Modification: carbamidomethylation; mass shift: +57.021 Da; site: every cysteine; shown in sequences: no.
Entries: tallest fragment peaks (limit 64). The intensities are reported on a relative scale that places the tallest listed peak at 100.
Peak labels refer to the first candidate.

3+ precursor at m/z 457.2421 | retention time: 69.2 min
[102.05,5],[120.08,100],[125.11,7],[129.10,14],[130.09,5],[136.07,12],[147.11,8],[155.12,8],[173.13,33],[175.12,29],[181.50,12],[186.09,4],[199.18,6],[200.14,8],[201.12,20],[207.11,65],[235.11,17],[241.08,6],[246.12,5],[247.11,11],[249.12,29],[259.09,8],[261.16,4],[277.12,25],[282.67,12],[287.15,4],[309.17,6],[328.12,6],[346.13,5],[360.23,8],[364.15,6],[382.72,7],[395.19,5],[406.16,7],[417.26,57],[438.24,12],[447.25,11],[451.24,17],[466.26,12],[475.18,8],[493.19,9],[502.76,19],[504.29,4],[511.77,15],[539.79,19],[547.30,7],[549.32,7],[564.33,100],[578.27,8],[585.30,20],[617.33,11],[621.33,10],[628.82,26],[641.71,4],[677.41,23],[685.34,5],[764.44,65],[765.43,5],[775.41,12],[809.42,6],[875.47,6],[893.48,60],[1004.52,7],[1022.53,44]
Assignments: 175.12: y1; 360.23: y3; 417.26: y4; 564.33: y5; 282.67: y5++; 677.41: y6; 764.44: y7; 382.72: y7++; 893.48: y8; 447.25: y8++; 1022.53: y9; 511.77: y9++; 585.30: y10++; 628.82: y11++; 201.12: b2; 547.30: y5-NH3; 875.47: y8-H2O; 438.24: y8-H2O++; 1004.52: y9-H2O; 502.76: y9-H2O++; 173.13: a2; 451.24: p-H2O+++; 207.11: internal SF-CO; 235.11: internal SF; 241.08: internal EE-H2O; 249.12: internal FE-CO; 259.09: internal EE; 261.16: internal IF; 277.12: internal FE; 328.12: internal EES-H2O; 346.13: internal EES; 364.15: internal SFE; 406.16: internal FEE; 493.19: internal SFEE; 102.05: E immonium; 120.08: F immonium
Possible sequences: {"LSFEESIFGGKR": 0.99}
Modifications: none
Elemental formula: C62H96N16O19
Precursor error: +0.5 ppm
Explained intensity: 80%
Organism: Pisum sativum
Neutral mass: 1368.704 Da
Order not shown by the fragments: G10-K11

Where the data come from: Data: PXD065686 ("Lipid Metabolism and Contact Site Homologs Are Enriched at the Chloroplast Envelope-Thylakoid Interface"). The analysed material came from Lathyrus oleraceus. Experimental condition: material: chloroplast membrane fraction; extract: sucrose gradient membrane fraction, in-gel tryptic digest. The enzyme used for digestion was trypsin. The mass spectrometer used for acquisition was Orbitrap Eclipse.